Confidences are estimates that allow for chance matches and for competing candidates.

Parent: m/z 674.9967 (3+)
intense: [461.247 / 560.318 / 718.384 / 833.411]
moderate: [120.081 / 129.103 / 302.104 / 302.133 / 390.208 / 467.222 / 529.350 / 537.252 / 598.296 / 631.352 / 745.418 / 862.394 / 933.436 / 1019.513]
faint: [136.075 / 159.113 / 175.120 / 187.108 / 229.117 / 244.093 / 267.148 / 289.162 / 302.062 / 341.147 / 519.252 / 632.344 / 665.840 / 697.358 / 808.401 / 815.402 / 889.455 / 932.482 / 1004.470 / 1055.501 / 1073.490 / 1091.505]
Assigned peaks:
175.120: y1
289.162: y2
390.208: y3
461.247: y4
560.318: y5
631.352: y6
718.384: y7
833.411: y8
932.482: y9
1019.513: y10
229.117: b2
862.394: b8
933.436: b9
467.222: b9(2+)
1004.470: b10
1091.505: b11
815.402: y8-H2O
1073.490: b11-H2O
537.252: b11-H2O(2+)
159.113: int SV-CO
187.108: int SV
302.133: int SVD
120.081: immonium F
Rank 1: LN(deam)GKDFADAASVDSAVATNR
Chance of being right: 95%
Modifications: deamidation on N2
Calculated mass: 2021.9654 Da
Precursor mass error: +1.4 ppm
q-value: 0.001
Protein match: Peptide ABC transporter substrate-binding protein (BSQ49_01060, A0A3S6QM83)
Position in protein: 343-362
Measured neutral mass: 2021.968 Da
Stretches of unproven order: L1-N2, G3-D8

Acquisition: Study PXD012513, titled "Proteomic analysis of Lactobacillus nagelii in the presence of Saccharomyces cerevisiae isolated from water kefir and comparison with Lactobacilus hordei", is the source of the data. Experimental condition: organism: Liquorilactobacillus hordei; strain: TMW 1.1822; material: whole culture cells; treatment: none (single culture); time: 10 hour; medium: water kefir medium. Peptides were produced with trypsin as the protease. Instrument = Q Exactive HF; fragmentation = HCD.